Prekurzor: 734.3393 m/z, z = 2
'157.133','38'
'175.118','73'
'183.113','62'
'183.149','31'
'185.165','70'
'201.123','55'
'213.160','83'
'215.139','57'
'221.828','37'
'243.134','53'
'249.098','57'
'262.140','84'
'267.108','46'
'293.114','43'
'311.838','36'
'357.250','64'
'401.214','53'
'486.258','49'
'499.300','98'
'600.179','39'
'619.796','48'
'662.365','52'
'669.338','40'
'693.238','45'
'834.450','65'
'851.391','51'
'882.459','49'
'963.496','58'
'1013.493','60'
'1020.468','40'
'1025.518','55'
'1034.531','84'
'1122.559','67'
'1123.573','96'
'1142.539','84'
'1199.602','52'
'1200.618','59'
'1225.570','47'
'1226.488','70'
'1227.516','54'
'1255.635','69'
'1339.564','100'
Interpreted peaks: 262.140 y2 | 851.391 y7 | 1226.488 y10 | 1339.564 y11 | 486.258 b4
Sequence: KLEDMSLEEMDK
ID confidence: 0.90
Chemical formula: C60H102N14O24S2
Calculated monoisotopic mass: 1466.6633 Da
Explained intensity: 14%
Bond coverage: 5 of 11
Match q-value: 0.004
From protein: Nucleoside triphosphate pyrophosphohydrolase (aq_342, O66673)
Looks chimeric with: AAYEAETAYPNIR, 2+, precursor 734.86. Ions: 175.118 y1 | 499.300 y4 | 662.365 y5 | 834.450 y7 | 963.496 y8 | 1034.531 y9

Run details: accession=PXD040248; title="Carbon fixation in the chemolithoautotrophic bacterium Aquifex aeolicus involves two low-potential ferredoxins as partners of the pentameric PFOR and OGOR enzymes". Sample from Aquifex aeolicus. Recorded for this sample: strain: VF5; material: cells; medium: SME mineral medium with thiosulfate under H2/CO2; time: late exponential phase; extract: total protein extract (5% SDS), S-Trap digestion. Digestion: trypsin. Fragmentation was carried out by HCD, with Q Exactive as the instrument.